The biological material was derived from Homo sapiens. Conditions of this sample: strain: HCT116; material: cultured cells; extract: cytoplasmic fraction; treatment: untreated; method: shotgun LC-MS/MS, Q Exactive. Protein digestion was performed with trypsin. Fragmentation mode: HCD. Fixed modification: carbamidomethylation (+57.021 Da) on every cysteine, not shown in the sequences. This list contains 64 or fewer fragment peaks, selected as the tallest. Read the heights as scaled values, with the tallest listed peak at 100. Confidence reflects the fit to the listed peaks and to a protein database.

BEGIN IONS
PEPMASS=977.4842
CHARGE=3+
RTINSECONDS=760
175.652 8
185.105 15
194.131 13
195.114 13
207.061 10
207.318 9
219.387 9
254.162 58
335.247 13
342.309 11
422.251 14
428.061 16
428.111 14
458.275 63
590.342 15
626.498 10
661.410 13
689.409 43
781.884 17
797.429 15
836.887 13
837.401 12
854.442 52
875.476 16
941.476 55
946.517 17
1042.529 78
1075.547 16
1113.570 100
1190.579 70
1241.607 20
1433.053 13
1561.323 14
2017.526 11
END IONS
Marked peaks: b(2) 254.162, b(4) 422.251, y(4) 458.275, b(6) 590.342, a(7) 661.410, b(7) 689.409, y(7) 797.429, y(8) 854.442, b(9) 875.476, y(9) 941.476, b(10) 946.517, y(10) 1042.529, b(11) 1075.547, y(11) 1113.570, b(12) 1190.579, y(12) 1241.607
Interpretation: PRPAPAVGEAEDKENQQATSGPNQPSVR (99%)
Chemical formula: C121H196N40O45 | Theoretical neutral mass: 2929.4278 Da | Share of listed intensity explained: 74% | Backbone bonds with an ion: 15 of 27 | Protein match: Y-box-binding protein 3 (YBX3, P16989) | Residues: 299-326 | Organism: Homo sapiens | Neutral mass: 2929.431 Da